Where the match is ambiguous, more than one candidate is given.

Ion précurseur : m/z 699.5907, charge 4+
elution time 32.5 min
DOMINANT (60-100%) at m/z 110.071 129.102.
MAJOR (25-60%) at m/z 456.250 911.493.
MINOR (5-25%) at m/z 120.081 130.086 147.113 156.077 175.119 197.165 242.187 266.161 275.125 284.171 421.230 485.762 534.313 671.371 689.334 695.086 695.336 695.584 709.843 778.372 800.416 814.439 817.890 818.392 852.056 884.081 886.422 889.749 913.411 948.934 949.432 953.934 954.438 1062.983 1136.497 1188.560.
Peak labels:
ion	m/z
y1 +K	147.113
y2 +H	284.171
y3 +H	421.230
y4 +L	534.313
y5 +H	671.371
y6 +E	800.416
y8^2+ +AV	485.762
y12^2+	709.843
y13^2+ +H	778.372
y16^2+ +GMY	953.934
y21^3+	852.056
y22^3+ +L	889.749
b2 +KL	242.187
b11^2+	689.334
b15^2+	913.411
b16^2+ +A	948.934
b18^2+ +VE	1062.983
y1-H2O	129.102
y1-NH3	130.086
y2-H2O	266.161
precursor-H2O^4+	695.086
precursor-NH3^4+	695.336
int HH	275.125
imm H	110.071
imm F	120.081
precursor-NH3^4+ 13C	695.584
b16^2+ 13C	949.432
y16^2+ 13C	954.438
Rank 1: KLFEENKGMYHFDADAVEHLHHK (0.99)
Mods: none | Elemental formula: C126H183N35O36S | Share of listed intensity explained: 76% | Backbone bonds with an ion: 13 of 22 | Protein: Nebulette (NEBL, O76041) | Protein positions: 306-328 | Taxon: Homo sapiens | Order taken from the database: F3-K7, G8-Y10, F12-D15

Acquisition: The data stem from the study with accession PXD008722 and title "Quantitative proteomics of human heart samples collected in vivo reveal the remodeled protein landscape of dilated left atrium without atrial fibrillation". Sample source (organism): Homo sapiens. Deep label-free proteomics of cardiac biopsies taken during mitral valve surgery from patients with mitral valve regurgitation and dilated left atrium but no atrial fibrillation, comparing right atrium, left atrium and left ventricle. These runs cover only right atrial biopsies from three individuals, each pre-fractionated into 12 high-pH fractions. Conditions of this sample: material: right atrium biopsy; clinical group: mitral valve regurgitation; fraction: 6. Enzymatic digestion was performed using trypsin. Precursors were fragmented using HCD; instrument: Q Exactive.